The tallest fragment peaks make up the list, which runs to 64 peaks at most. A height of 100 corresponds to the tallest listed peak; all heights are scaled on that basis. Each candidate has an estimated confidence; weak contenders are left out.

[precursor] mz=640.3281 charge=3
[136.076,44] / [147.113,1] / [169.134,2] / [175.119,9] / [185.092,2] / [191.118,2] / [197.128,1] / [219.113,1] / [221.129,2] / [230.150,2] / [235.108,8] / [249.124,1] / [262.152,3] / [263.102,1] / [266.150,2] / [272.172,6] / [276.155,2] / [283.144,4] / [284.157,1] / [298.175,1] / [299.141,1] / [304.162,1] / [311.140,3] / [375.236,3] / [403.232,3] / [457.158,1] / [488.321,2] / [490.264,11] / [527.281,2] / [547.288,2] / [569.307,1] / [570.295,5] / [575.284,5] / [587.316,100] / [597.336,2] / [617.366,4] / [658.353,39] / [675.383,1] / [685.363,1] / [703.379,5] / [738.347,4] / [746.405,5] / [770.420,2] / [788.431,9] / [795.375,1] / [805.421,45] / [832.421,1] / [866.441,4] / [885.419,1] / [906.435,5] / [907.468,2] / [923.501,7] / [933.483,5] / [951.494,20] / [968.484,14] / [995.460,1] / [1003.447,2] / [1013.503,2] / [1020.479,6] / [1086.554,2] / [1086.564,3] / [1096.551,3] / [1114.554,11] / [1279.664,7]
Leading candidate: FTKPVTGGYYFAPSVER [99%]
Modified residues: none
Monoisotopic mass: 1917.9625 Da
Matched intensity: 79%
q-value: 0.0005
Observed mass: 1917.962 Da
Order taken from the database: F1-T2, K3-G8
Ion assignments: {"Imm-Y": 136.08, "internal PV-CO": 169.13, "y_1": 175.12, "internal PS": 185.09, "internal FA-CO": 191.12, "internal PV": 197.13, "internal FA": 219.11, "a_2": 221.13, "internal TK": 230.15, "b_2": 249.12, "internal PSV-H2O": 266.15, "internal YF-CO": 283.14, "internal PSV": 284.16, "internal PVT": 298.18, "y_2": 304.16, "internal YF": 311.14, "y_3": 403.23, "y_4": 490.26, "y_5-H2O": 569.31, "internal PVTGGY": 575.28, "y_5": 587.32, "y_6": 658.35, "b_8-H2O": 770.42, "b_8": 788.43, "y_7": 805.42, "a_9": 923.50, "b_9-H2O": 933.48, "b_9": 951.49, "y_8": 968.48, "a_10": 1086.56, "b_10-H2O": 1096.55, "b_10": 1114.55}

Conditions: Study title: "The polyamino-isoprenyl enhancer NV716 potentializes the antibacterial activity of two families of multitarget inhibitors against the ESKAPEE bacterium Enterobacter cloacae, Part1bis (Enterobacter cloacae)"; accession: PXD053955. This one is from Enterobacter cloacae. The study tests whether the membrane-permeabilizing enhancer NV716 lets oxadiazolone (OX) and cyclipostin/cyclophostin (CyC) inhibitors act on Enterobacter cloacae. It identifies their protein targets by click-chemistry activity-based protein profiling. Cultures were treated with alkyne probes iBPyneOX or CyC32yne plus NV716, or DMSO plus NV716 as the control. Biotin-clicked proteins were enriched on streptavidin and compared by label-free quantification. Protein digestion was performed with trypsin. Instrument for these spectra: Q Exactive Plus. Charge deconvolution was applied to those fragments whose charge was readable.